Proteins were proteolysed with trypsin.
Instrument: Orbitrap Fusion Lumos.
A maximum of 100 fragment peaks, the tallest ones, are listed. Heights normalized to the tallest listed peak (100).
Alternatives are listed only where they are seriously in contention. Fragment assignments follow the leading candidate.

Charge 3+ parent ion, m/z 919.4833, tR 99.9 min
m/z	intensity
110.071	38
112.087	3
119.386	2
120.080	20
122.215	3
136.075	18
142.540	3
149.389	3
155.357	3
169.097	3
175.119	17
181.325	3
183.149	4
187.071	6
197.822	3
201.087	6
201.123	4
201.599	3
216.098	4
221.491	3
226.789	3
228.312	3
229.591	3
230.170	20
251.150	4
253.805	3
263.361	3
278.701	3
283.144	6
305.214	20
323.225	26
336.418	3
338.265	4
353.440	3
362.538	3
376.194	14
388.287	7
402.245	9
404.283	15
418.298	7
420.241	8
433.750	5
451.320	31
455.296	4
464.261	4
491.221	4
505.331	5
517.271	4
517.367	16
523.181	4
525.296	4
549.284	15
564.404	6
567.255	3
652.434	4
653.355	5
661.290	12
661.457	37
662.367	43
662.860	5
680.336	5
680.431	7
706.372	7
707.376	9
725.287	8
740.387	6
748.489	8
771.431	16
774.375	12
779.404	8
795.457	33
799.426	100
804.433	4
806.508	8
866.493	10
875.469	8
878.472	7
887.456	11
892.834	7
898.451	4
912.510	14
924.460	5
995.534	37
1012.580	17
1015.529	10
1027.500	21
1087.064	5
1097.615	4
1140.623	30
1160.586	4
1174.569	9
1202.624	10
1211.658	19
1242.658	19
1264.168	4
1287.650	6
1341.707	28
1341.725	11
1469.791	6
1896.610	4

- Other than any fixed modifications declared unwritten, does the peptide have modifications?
  Yes, this peptide has a TMTpro tag on the N-terminus.

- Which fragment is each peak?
  175.119,y1+
402.245,y3+
517.271,y4+
680.336,y5+
779.404,y6+
878.472,y7+
1015.529,y8+
1242.658,y11+
1341.725,y12+
1469.791,y13+
525.296,b2+
653.355,b3+
740.387,b4+
898.451,b6+
1027.500,b7+
1174.569,b8+
1287.650,b9+
662.367,y12-H2O++
110.071,immonium H
112.087,immonium R-NH3
120.080,immonium F
136.075,immonium Y
305.214,intact tag

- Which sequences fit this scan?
  [+304.2071]-YGQSTGEFLQVGGIHVVYDINR
Confidence in the match: secure, 99%

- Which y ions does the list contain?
  y1, y3, y4, y5, y6, y7, y8, y11, y12 and y13.

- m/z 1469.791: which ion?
  The ion y13+ gives the peak at m/z 1469.791; it corresponds to the last 13 residues (QVGGIHVVYDINR), charge 1+.

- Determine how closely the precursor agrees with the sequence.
  We calculate m/z 919.4824, so the error is +1.0 ppm.

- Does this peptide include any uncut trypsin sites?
  There are none.